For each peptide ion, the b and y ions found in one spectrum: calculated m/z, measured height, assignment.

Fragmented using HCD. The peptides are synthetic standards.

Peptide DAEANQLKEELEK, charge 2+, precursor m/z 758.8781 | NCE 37
```text
147.113, 41 y1;
187.071, 100 b2;
276.155, 22 y2;
316.114, 71 b3;
387.151, 15 b4;
389.239, 18 y3;
501.194, 10 b5;
518.282, 19 y4;
565.806, 7 y9(2+);
601.325, 9 y10(2+);
629.253, 5 b6;
647.325, 28 y5;
665.846, 4 y11(2+);
701.365, 3 y12(2+);
775.420, 31 y6;
888.504, 22 y7;
1016.562, 6 y8;
1128.517, 8 b10;
1130.605, 11 y9;
1201.642, 8 y10;
1241.601, 1 b11;
1330.685, 2 y11
```

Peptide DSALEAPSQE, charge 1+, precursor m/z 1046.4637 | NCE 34
```text
203.066, 1 b2;
274.103, 13 b3;
276.119, 22 y2;
363.151, 17 y3;
387.187, 9 b4;
460.204, 100 y4;
516.230, 7 b5;
531.241, 23 y5;
587.267, 4 b6
```

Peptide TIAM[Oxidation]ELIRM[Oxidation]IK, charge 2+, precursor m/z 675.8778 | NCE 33
```text
147.113, 67 y1;
215.139, 100 b2;
260.197, 12 y2;
286.176, 36 b3;
407.232, 12 y3;
433.212, 10 b4;
472.765, 10 b8(2+);
533.293, 14 y8(2+);
546.283, 5 b9(2+);
562.254, 11 b5;
563.333, 27 y4;
568.812, 52 y9(2+);
625.354, 8 y10(2+);
675.338, 26 b6;
789.502, 30 y6;
918.544, 38 y7;
944.523, 21 b8;
1065.579, 19 y8;
1091.559, 10 b9;
1136.617, 52 y9;
1204.643, 12 b10
```

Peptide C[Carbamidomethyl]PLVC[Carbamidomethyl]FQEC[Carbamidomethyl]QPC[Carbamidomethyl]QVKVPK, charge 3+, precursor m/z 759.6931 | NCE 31
```text
147.113, 12 y1;
244.166, 100 y2;
258.091, 16 b2;
343.234, 17 y3;
371.175, 75 b3;
470.243, 33 b4;
471.329, 12 y4;
478.273, 26 y8(2+);
570.397, 7 y5;
622.318, 4 y10(2+);
630.274, 27 b5;
686.839, 2 y11(2+);
698.456, 4 y6;
750.869, 5 y12(2+);
777.342, 18 b6;
824.403, 10 y13(2+);
858.487, 7 y7;
904.418, 27 y14(2+);
905.401, 34 b7;
953.952, 13 y15(2+);
955.539, 58 y8;
1010.494, 8 y16(2+);
1017.457, 7 b16(2+);
1034.443, 17 b8;
1059.021, 2 y17(2+);
1083.598, 5 y9;
1243.629, 5 y10;
1322.533, 6 b10;
1372.671, 4 y11
```

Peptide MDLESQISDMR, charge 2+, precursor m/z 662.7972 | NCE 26
```text
175.119, 4 y1;
247.075, 45 b2;
306.159, 26 y2;
360.159, 31 b3;
418.700, 2 y7(2+);
421.186, 9 y3;
483.221, 2 y8(2+);
489.201, 18 b4;
508.218, 41 y4;
539.763, 13 y9(2+);
576.233, 4 b5;
597.277, 1 y10(2+);
621.302, 34 y5;
704.292, 9 b6;
749.361, 21 y6;
817.376, 8 b7;
836.393, 100 y7;
965.436, 54 y8;
1019.435, 2 b9;
1078.520, 23 y9;
1193.547, 19 y10
```

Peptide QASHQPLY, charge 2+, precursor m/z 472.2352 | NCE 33
```text
182.081, 100 y1;
200.103, 7 b2;
276.630, 47 b5(2+);
295.165, 27 y2;
325.156, 17 b6(2+);
372.687, 20 y6(2+);
392.218, 30 y3;
424.194, 70 b4;
552.253, 80 b5;
649.305, 10 b6;
744.367, 10 y6;
762.389, 7 b7
```